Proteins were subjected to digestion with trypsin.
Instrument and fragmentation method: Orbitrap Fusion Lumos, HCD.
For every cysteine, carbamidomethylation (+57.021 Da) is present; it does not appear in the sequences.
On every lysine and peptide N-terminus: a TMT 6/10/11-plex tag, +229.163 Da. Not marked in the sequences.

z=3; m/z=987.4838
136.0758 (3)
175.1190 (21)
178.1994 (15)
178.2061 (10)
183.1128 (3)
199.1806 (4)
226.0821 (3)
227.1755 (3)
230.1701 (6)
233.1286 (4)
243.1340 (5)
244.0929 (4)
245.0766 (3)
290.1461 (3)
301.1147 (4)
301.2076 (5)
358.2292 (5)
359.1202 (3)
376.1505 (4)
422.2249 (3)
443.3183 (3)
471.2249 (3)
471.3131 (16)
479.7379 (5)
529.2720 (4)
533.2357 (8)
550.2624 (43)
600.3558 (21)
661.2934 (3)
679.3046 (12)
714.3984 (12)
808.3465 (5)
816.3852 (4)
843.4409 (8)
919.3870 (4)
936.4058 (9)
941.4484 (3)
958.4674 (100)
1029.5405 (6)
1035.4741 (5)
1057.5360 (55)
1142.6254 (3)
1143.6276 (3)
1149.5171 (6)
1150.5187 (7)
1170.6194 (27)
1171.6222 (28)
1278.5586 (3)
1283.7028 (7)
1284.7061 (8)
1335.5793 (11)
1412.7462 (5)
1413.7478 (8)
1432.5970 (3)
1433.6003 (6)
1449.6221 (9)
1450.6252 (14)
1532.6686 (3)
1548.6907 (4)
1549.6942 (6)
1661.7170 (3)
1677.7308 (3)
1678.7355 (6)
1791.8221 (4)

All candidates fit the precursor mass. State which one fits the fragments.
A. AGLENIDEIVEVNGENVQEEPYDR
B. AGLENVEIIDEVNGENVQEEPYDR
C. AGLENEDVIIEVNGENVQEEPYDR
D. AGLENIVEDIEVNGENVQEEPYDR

C, that is, AGLENEDVIIEVNGENVQEEPYDR. Tally of matched b and y ions: 20 for A, 20 for B, 24 for C and 21 for D.

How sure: 0.99
Ion assignments: imm Y at 136.0758, y1 at 175.1190, int II-CO at 199.1806, int EN-H2O at 226.0821, int II at 227.1755, intact tag at 230.1701, int LE at 243.1340, int EN at 244.0929, int ED at 245.0766, y2 at 290.1461, int NGE at 301.1147, b1 at 301.2076, b2 at 358.2292, int NED at 359.1202, int PYD at 376.1505, a3 at 443.3183, b3 at 471.3131, y4-NH3 at 533.2357, y4 at 550.2624, b4 at 600.3558, y5-H2O at 661.2934, y5 at 679.3046, b5 at 714.3984, y6 at 808.3465, b6 at 843.4409, y7-NH3 at 919.3870, y7 at 936.4058, b7-NH3 at 941.4484, b7 at 958.4674, a8 at 1029.5405, y8 at 1035.4741, b8 at 1057.5360, a9 at 1142.6254, a9 M+1 at 1143.6276, y9 at 1149.5171, y9 M+1 at 1150.5187, b9 at 1170.6194, b9 M+1 at 1171.6222, y10 at 1278.5586, b10 at 1283.7028, b10 M+1 at 1284.7061, y11 at 1335.5793, b11 at 1412.7462, b11 M+1 at 1413.7478, y12-NH3 at 1432.5970, y12 at 1449.6221, y12 M+1 at 1450.6252, y13 at 1548.6907, y13 M+1 at 1549.6942, y14 at 1677.7308, y14 M+1 at 1678.7355